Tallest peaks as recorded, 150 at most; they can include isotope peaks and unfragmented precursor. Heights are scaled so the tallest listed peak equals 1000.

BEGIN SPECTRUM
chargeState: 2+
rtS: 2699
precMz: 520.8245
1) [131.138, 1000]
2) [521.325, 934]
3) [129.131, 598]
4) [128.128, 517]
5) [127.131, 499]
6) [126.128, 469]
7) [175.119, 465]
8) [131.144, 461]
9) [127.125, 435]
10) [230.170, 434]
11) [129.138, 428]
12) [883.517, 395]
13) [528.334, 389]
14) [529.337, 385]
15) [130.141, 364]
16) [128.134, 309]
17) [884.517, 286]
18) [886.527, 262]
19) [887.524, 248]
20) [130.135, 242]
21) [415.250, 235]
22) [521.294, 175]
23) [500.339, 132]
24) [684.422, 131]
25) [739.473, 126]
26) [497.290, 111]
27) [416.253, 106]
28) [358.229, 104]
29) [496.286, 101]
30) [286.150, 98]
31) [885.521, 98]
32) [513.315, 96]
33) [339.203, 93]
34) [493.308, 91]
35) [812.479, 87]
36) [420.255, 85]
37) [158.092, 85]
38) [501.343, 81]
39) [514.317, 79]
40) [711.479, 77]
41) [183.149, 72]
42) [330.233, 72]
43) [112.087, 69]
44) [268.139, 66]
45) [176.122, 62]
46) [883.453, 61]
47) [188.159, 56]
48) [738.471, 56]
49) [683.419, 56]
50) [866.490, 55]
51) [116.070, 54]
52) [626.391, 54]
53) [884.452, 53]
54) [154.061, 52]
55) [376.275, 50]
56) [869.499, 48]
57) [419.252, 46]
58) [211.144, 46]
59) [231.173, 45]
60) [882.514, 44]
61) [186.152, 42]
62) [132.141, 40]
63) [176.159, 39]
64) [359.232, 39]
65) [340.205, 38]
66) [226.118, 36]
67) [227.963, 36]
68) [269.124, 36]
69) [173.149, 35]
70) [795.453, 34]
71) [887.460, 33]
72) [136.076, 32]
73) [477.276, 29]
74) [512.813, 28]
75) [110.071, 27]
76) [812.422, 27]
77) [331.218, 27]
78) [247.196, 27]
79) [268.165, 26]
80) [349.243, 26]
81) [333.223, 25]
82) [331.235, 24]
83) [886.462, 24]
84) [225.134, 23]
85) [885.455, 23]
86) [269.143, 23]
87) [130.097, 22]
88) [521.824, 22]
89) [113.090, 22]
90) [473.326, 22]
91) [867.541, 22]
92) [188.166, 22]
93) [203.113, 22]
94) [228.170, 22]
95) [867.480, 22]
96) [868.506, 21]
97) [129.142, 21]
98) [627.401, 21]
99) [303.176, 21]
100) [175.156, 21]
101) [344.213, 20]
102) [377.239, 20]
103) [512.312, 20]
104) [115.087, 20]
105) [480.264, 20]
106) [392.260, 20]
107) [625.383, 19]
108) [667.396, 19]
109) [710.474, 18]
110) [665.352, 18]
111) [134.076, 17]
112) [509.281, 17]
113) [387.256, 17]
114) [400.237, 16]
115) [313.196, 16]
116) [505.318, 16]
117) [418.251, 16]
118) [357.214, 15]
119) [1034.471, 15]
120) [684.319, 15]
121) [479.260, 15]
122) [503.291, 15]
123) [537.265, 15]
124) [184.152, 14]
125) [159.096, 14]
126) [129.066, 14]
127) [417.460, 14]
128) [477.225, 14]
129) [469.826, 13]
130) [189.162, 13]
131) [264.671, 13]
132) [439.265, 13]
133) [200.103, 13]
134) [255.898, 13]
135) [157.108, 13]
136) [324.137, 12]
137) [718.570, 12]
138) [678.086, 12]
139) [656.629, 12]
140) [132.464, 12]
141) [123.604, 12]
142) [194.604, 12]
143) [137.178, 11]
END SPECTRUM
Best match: (tmt)-QGLPLQR
ID confidence: 0.99
Other candidates: n/a
Calculated mass: 1039.6341 Da; Explained intensity: 59%; Cleavages seen: 6 of 6; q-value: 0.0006; Order not fixed by the main ion series: none
Peak labels:
mz,ion
112.087,imm(R-NH3)
126.128,tag reporter
127.125,tag reporter
127.131,tag reporter
128.128,tag reporter
128.134,tag reporter
129.131,tag reporter
129.138,tag reporter
129.142,tag reporter
130.135,tag reporter
130.141,tag reporter
131.138,tag reporter
131.144,tag reporter
132.141,tag reporter isotope
157.108,y1-H2O
158.092,y1-NH3
159.096,y1-NH3 isotope
175.119,y1
176.122,y1 isotope
230.170,tag ion
231.173,tag ion isotope
268.165,int. GLP
286.150,y2-NH3
303.176,y2
330.233,a1
331.235,a1 isotope
339.203,int. PLQ
340.205,int. PLQ isotope
358.229,b1
359.232,b1 isotope
387.256,a2
415.250,b2
416.253,b2 isotope
496.286,y4-NH3
500.339,a3
501.343,a3 isotope
512.312,precursor-NH3++
513.315,y4
528.334,b3
625.383,b4
683.419,y6
710.474,a5
738.471,b5

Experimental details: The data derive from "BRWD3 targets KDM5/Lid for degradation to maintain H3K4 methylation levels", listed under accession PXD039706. The origin of the sample is Drosophila melanogaster. Recorded for this sample: material: embryos; time: 18-24 h after egg laying; extract: anti-HA immunoprecipitation; mixed conditions: BRWD3-HA IP and Oregon-R control IP, 3 replicates each. Protease: trypsin. Tandem mass spectra were obtained on Orbitrap Fusion by means of HCD fragmentation.